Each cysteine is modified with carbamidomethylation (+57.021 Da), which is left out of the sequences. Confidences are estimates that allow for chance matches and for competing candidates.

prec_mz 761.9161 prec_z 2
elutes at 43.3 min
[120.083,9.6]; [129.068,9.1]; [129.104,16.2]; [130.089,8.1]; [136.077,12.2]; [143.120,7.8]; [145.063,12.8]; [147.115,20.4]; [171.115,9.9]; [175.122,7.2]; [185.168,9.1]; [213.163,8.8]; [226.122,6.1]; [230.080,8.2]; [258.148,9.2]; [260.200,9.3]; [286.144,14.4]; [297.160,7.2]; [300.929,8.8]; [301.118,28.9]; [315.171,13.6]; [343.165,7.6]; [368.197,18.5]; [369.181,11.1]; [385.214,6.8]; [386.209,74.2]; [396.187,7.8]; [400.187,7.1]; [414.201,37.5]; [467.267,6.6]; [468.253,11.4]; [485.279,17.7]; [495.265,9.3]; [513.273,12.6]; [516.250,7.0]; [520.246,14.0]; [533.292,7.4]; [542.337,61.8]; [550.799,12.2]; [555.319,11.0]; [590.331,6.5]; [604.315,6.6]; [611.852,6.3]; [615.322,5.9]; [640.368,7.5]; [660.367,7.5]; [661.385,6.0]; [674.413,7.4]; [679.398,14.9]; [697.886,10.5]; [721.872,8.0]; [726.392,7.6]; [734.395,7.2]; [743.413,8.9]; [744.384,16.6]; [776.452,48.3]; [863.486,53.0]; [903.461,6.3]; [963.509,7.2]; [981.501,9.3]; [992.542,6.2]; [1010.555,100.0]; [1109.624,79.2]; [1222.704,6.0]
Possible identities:
- AGN[+0.9840]GIVFSPHPNALK - 99%
Mods: deamidation on N3
Chemical formula: C69H107N19O20
Mass error: +15.5 ppm
Share of listed intensity explained: 73%
Backbone bonds with an ion: 12 of 14
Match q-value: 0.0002
Residues the ladder does not order: P11-A13
Identified fragments:
147.115,y1 +K
260.200,y2 +L
542.337,y5 +PNA
679.398,y6 +H
776.452,y7 +P
863.486,y8 +S
1010.555,y9 +F
1109.624,y10 +V
555.319,y10^2
1222.704,y11 +I
611.852,y11^2
640.368,y12^2 +G
697.886,y13^2 +N[+0.9840]
726.392,y14^2 +G
129.068,b2 +AG
301.118,b4 +N[+0.9840]G
414.201,b5 +I
513.273,b6 +V
981.501,b10
129.104,y1-H2O
130.089,y1-NH3
992.542,y9-H2O
495.265,b6-H2O
386.209,a5
485.279,a6
143.120,int. GI-CO
171.115,int. GI
185.168,int. IV-CO
213.163,int. IV
230.080,int. GN[+0.9840]G
286.144,int. N[+0.9840]GI
343.165,int. GN[+0.9840]GI
385.214,int. N[+0.9840]GIV
120.083,immonium F

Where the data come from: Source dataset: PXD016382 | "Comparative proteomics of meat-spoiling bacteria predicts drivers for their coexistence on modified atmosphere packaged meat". Recorded for this sample: material: bacterial cells; medium: meat simulation medium; time: exponential growth phase. enzyme=trypsin. Fragment spectra were generated by HCD and measured on Q Exactive HF-X.